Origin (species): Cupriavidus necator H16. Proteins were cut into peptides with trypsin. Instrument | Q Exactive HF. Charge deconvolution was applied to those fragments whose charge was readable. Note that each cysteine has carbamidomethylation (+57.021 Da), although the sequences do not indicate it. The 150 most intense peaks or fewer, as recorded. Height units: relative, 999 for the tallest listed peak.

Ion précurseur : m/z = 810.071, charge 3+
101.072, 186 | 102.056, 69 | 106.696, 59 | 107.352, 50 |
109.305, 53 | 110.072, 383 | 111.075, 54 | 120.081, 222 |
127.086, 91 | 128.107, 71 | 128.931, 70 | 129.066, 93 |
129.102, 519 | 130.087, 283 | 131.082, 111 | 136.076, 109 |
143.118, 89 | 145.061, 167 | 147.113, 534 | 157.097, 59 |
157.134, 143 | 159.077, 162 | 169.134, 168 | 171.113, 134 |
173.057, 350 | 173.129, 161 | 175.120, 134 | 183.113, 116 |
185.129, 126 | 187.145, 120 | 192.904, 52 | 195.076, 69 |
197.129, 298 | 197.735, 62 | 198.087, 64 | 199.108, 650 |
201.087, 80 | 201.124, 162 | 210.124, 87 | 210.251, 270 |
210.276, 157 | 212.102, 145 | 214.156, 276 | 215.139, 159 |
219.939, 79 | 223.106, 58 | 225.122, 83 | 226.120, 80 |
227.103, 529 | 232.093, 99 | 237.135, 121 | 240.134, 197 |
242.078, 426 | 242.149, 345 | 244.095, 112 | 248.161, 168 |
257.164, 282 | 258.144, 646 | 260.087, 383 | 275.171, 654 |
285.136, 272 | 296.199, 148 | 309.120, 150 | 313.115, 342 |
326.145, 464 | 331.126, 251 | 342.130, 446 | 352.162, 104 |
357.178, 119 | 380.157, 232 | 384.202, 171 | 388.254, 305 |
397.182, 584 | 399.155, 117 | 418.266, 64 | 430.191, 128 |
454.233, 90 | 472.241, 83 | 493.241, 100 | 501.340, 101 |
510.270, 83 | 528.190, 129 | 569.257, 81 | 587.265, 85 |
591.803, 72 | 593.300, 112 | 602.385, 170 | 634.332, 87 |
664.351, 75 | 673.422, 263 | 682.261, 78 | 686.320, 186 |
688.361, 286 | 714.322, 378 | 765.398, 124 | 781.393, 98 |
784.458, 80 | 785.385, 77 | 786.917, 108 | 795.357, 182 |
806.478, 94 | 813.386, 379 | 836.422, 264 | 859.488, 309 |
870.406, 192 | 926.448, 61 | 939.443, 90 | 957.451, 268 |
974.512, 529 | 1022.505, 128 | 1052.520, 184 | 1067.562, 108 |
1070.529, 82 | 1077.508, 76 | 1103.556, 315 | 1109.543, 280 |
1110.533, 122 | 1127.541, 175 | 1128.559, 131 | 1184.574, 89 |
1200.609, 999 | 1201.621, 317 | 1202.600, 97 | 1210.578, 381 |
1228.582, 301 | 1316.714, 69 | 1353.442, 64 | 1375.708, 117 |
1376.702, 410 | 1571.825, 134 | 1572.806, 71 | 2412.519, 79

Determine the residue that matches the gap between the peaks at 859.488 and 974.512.
Spacing 115.024 -> aspartate (D), residue mass 115.027.

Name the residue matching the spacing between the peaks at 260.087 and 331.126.
The interval measures 71.039 and matches alanine (A), residue mass 71.037.

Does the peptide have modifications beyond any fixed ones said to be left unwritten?
Negative.

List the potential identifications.
1. DGSAVFHVGSLGTPEDGEATLIQK | 0.99

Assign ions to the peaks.
1200.61	y11
275.17	y2
199.11	internal TP
258.14	y2-NH3
147.11	y1
227.10	internal PE
974.51	y9
129.10	y1-H2O
342.13	internal PED
242.08	b3-H2O
260.09	b3
110.07	immonium H
1210.58	b13-H2O
813.39	b8
714.32	b7
173.06	b2
242.15	internal IQ
313.12	b4-H2O
1201.62	y11 isotope
1103.56	y10
859.49	y8
388.25	y3
1228.58	b13
197.13	internal TL-H2O
130.09	y1-NH3
1109.54	b12-H2O
214.16	internal IQ-CO
285.14	internal FH
957.45	b10
673.42	y6
331.13	b4
120.08	immonium F
870.41	b9
101.07	immonium Q
686.32	a7
1052.52	b11-H2O
1127.54	b12
384.20	internal VFH
602.39	y5
145.06	a2
201.12	internal SL
159.08	internal SA
173.13	internal SL-CO
215.14	internal TL
171.11	internal AV
528.19	internal PEDGE
430.19	b5
237.14	internal HV
187.15	internal TL-CO
183.11	internal SL-H2O
131.08	internal SA-CO
501.34	y4
232.09	a3
939.44	b10-H2O
143.12	internal AV-CO
1070.53	b11
201.09	internal EA
784.46	y7-H2O
1077.51	b22++
591.80	y11-H2O++
102.06	immonium E
157.10	internal VG
111.08	immonium H isotope

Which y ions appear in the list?
y1, y2, y3, y4, y5, y6, y8, y9, y10 and y11.

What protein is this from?
3'-5' exonuclease (H16_A2372, Q0K954), residues 70 to 93.

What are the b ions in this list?
b2, b3, b4, b5, b7, b8, b9, b10, b11, b12, b13 and b22.

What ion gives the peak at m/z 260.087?
mz=260.087; ion=b3; description=the first 3 residues (DGS), charge 1+